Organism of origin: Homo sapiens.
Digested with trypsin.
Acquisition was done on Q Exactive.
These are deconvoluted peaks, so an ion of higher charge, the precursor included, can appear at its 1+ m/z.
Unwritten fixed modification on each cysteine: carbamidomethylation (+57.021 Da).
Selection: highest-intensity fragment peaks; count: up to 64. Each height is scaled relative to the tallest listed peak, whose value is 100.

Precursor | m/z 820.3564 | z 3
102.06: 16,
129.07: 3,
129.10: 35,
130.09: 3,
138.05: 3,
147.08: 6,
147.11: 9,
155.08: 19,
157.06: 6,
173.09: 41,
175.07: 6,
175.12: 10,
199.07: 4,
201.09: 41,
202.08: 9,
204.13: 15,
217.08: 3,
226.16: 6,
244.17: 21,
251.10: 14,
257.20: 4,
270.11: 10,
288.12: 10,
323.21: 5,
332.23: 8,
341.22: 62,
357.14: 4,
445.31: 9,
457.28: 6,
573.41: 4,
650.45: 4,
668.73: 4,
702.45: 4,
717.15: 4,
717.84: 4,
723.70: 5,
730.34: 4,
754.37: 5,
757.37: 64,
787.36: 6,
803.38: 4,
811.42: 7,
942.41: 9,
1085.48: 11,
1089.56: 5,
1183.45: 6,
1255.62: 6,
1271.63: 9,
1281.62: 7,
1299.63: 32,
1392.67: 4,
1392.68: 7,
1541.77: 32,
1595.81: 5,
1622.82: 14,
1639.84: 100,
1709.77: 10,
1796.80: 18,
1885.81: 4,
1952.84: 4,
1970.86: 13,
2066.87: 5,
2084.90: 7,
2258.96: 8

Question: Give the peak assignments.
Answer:
147.11,y1
204.13,y2
332.23,y3
445.31,y4
573.41,y5
702.45,y6
1089.56,y9
1392.68,y12
754.37,y13++
1709.77,y15
1796.80,y16
942.41,y17++
1970.86,y18
2084.90,y19
2258.96,y21
201.09,b2
288.12,b3
129.10,y1-H2O
130.09,y1-NH3
1952.84,y18-H2O
2066.87,y19-H2O
270.11,b3-H2O
357.14,b4-H2O
173.09,a2
102.06,immonium E

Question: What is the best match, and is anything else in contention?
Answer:
1. AESSNSSSSDDSSEEEEEKLKGK, 0.99

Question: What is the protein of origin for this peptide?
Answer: Nucleolar and coiled-body phosphoprotein 1 (NOLC1, Q14978), residues 514 to 536.